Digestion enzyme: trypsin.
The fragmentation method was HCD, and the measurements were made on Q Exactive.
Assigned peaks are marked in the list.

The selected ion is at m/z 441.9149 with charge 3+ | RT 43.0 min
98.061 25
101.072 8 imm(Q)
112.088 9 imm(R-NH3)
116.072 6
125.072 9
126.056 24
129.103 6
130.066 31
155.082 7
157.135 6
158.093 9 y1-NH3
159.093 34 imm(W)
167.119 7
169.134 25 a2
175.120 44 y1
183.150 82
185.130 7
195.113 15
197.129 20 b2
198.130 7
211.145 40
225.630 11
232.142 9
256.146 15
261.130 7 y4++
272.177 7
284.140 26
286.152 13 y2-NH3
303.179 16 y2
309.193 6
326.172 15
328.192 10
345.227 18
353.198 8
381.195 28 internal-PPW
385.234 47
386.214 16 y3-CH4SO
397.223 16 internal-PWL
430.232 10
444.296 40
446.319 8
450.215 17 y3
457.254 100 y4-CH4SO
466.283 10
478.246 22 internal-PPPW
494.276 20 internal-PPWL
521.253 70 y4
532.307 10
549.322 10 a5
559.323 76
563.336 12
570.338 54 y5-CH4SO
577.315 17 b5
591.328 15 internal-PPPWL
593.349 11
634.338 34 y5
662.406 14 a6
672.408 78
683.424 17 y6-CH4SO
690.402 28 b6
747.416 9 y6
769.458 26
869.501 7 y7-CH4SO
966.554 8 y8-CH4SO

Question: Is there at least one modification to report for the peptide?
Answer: Yes, this peptide has oxidation on M9.

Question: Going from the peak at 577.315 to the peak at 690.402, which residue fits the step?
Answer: Difference 113.087, in line with leucine or isoleucine (L/I) (residue mass 113.084).

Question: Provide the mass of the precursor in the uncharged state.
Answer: Evaluating 3 × (m/z − 1.00728) gives 1322.723 Da.

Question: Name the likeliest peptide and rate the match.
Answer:
1. VPPPWLIAM[+15.9949]QR (near certain)

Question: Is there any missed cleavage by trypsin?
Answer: The peptide contains none.